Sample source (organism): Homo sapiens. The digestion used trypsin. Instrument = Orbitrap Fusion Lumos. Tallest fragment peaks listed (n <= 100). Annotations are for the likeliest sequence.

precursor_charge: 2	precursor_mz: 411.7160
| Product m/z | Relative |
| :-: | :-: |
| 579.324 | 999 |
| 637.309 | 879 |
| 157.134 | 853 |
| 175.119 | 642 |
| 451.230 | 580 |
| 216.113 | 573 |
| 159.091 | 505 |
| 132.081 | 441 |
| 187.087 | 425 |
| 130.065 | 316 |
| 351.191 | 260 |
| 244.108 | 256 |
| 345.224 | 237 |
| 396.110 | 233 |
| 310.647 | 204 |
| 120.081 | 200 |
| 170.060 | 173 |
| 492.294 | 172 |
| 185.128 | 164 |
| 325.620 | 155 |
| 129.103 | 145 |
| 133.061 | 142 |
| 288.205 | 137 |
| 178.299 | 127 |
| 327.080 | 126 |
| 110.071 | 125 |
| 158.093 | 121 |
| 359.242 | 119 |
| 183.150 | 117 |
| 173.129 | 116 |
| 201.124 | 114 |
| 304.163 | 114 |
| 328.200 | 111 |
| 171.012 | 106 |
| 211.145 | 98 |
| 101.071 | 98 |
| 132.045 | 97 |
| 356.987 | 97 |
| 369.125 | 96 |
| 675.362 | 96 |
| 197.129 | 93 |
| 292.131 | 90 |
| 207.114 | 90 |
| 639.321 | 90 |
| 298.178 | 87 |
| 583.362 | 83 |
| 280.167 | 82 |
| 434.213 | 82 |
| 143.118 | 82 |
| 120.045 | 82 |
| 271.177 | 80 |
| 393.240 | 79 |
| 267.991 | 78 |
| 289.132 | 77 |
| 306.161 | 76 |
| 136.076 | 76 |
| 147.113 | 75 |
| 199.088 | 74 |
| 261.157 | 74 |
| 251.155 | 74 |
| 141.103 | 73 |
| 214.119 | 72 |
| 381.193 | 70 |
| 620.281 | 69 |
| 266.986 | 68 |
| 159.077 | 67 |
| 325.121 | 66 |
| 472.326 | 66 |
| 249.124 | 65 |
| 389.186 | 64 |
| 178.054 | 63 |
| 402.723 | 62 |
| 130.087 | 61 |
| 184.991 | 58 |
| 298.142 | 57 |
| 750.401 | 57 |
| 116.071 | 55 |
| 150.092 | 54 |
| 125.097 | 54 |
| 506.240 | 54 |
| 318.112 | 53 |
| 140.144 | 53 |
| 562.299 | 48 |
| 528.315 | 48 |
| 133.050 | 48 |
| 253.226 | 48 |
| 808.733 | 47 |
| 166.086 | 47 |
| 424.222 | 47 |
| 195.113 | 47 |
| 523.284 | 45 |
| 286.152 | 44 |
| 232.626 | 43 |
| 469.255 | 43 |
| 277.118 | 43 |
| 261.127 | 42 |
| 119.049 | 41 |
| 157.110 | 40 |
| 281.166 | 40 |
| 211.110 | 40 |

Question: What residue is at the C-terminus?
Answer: The residue is arginine (R).

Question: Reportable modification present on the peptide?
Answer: Modifications to report: none.

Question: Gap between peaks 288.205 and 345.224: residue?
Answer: Gap of 57.019 observed, consistent with residue mass 57.021 for glycine (G).

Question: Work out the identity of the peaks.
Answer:
m/z 175.119: y1+ +R
m/z 288.205: y2+ +I
m/z 345.224: y3+ +G
m/z 492.294: y4+ +F
m/z 579.324: y5+ +S
m/z 244.108: b2+ +GW
m/z 158.093: y1-NH3+
m/z 271.177: y2-NH3+
m/z 328.200: y3-NH3+
m/z 562.299: y5-NH3+
m/z 216.113: a2+
m/z 292.131: SFG internal
m/z 120.081: imm. F
m/z 159.091: imm. W

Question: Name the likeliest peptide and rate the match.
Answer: GWSFGIR
ID confidence: high, 99%

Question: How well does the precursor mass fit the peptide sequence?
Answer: Using the theoretical m/z of 411.7165, one obtains an error of -1.2 ppm.

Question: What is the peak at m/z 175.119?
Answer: mz=175.119; ion=y1+; description=the last residue (R), charge 1+

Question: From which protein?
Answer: Ciliary microtubule associated protein 1B (CIMAP1B, A8MYP8), residues 233 to 239.